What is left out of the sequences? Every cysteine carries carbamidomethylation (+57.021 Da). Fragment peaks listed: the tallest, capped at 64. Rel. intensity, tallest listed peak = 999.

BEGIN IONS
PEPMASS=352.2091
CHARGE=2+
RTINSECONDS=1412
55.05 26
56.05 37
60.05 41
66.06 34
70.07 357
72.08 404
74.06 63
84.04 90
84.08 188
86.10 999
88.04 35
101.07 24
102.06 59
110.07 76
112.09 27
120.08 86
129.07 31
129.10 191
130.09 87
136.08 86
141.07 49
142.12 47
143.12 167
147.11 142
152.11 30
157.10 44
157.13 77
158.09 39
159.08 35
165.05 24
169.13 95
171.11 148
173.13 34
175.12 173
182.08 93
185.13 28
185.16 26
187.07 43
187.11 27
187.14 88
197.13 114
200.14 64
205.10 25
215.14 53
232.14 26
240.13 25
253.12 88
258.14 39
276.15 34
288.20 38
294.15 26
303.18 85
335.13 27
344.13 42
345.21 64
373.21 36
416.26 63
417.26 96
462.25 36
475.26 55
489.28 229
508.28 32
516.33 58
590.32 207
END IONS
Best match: TISVAGR (confidence 75%) / TIVGTGR (confidence 10%)
The fragments do not clearly separate these candidates.
Fragment ions for the leading candidate: 60.05 [Imm-S], 72.08 [Imm-V], 74.06 [a1], 86.10 [Imm-L/I], 112.09 [Imm-R-NH3], 158.09 [y1-NH3], 175.12 [y1], 187.14 [a2], 197.13 [b2-H2O], 215.14 [b2], 232.14 [y2], 240.13 [SVA-H2O internal], 258.14 [SVA internal], 303.18 [y3], 489.28 [y5]

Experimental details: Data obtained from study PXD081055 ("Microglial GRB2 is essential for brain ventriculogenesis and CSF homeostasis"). The material is from Mus musculus. The sample: material: whole brain; genotype: wild type (Grb2 fl/fl control). Peptides were produced with trypsin as the protease. Mass spectrometer Q Exactive Plus, fragmentation HCD.